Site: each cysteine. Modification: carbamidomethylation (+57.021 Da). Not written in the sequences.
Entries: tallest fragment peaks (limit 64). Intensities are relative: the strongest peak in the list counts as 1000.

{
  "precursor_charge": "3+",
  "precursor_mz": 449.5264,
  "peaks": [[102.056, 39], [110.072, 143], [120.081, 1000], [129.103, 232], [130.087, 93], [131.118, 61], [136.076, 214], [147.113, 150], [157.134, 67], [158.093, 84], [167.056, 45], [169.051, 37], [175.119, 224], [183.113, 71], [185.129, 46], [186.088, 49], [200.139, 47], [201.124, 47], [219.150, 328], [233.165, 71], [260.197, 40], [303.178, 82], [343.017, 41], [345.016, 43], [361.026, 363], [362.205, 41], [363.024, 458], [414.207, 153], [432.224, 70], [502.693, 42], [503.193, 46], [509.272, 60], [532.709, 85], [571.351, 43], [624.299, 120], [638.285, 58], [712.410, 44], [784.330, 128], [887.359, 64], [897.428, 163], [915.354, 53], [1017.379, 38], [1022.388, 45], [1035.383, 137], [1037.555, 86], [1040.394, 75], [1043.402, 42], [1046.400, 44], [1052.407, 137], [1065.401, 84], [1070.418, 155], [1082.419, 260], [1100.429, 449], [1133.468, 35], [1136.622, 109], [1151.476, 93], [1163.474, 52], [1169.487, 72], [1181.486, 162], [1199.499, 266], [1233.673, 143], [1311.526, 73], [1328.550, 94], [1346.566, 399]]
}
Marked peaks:
Imm-E: 102.06
Imm-F: 120.08
y1-NH3: 158.09
y1: 175.12
a2: 219.15
y3: 303.18
y4-H2O: 414.21
y4: 432.22
a10: 887.36
b10: 915.35
y11: 1043.40
y12-H2O: 1082.42
y12: 1100.43
y13-H2O: 1181.49
y13: 1199.50
prec: 1346.57
Sequences that fit:
* FVGSGVSGGEEGAR plus a calcium ion in place of two protons (+37.947 Da), site not determined (40%)
Neutral mass: 1345.557 Da

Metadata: The sample was prepared from Sordaria macrospora. Proteins were proteolysed with trypsin. What were the spectra measured on? Q Exactive HF. Charge deconvolution was applied to those fragments whose charge was readable.